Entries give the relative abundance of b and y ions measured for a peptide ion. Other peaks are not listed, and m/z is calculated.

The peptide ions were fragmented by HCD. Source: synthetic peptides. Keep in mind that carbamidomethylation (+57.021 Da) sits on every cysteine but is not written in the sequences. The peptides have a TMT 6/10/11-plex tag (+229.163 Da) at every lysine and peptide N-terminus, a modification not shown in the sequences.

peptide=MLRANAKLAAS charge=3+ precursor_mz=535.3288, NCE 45
903.546 / 58.2 "y7"
886.513 / 73.1 "b6"
815.476 / 13.4 "b5"
789.503 / 10.4 "y6"
718.466 / 17.9 "y5"
701.433 / 14.9 "b4"
622.389 / 49.2 "y10^2+"
565.846 / 10.4 "y9^2+"
474.295 / 80.6 "b2"
452.277 / 22.4 "y7^2+"
443.760 / 13.4 "b6^2+"
408.242 / 14.9 "b5^2+"
361.208 / 100.0 "y4"
359.737 / 14.9 "y5^2+"
315.702 / 35.8 "b3^2+"
177.087 / 28.4 "y2"
106.050 / 29.9 "y1"

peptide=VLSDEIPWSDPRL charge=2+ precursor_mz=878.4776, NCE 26
1371.699 / 26.0 "b10"
1112.573 / 2.0 "y9"
983.561 / 2.0 "b7"
886.508 / 14.0 "b6"
870.447 / 5.0 "y7"
812.930 / 1.0 "b12^2+"
773.424 / 4.0 "b5"
644.382 / 5.0 "b4"
529.355 / 1.0 "b3"
442.323 / 3.0 "b2"
385.256 / 100.0 "y3"
329.239 / 4.0 "b1"

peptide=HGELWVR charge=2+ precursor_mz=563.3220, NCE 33
951.525 / 36.0 "b6"
852.457 / 57.0 "b5"
759.415 / 54.0 "y6"
702.393 / 5.0 "y5"
666.377 / 60.0 "b4"
573.351 / 45.0 "y4"
553.293 / 47.0 "b3"
476.266 / 11.0 "b6^2+"
460.267 / 5.0 "y3"
426.732 / 36.0 "b5^2+"
424.251 / 6.0 "b2"
367.229 / 36.0 "b1"
333.692 / 11.0 "b4^2+"
274.187 / 6.0 "y2"
175.119 / 100.0 "y1"

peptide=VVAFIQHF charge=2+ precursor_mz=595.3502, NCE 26
887.555 / 100.0 "b6"
861.462 / 2.0 "y7"
759.497 / 30.0 "b5"
646.413 / 27.0 "b4"
512.811 / 40.0 "b7^2+"
499.344 / 7.0 "b3"
431.204 / 5.0 "y3"
428.307 / 3.0 "b2"
303.145 / 41.0 "y2"
166.086 / 2.0 "y1"

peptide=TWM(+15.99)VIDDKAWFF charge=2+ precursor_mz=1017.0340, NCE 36
1369.735 / 9.0 "y9"
1270.667 / 19.0 "y8"
1157.583 / 17.0 "y7"
1106.539 / 13.0 "b7"
1042.556 / 85.0 "y6"
991.512 / 9.0 "b6"
934.495 / 8.0 "b11^2+"
927.529 / 100.0 "y5"
876.485 / 12.0 "b5"
860.960 / 21.0 "b10^2+"
767.921 / 27.0 "b9^2+"
763.401 / 15.0 "b4"
732.402 / 14.0 "b8^2+"
664.333 / 14.0 "b3"
517.297 / 41.0 "b2"
331.218 / 82.0 "b1"
313.155 / 5.0 "y2"

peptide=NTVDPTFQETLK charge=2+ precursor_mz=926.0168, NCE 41
1307.704 / 3.0 "y9"
1261.626 / 2.0 "b9"
1192.677 / 13.0 "y8"
1132.584 / 3.0 "b8"
1095.625 / 2.0 "y7"
1004.525 / 3.0 "b7"
994.577 / 5.0 "y6"
857.457 / 7.0 "b6"
847.509 / 7.0 "y5"
756.409 / 3.0 "b5"
719.450 / 10.0 "y4"
659.356 / 100.0 "b4"
590.407 / 19.0 "y3"
544.329 / 22.0 "b3"
489.360 / 17.0 "y2"
445.261 / 52.0 "b2"
376.276 / 43.0 "y1"
344.213 / 47.0 "b1"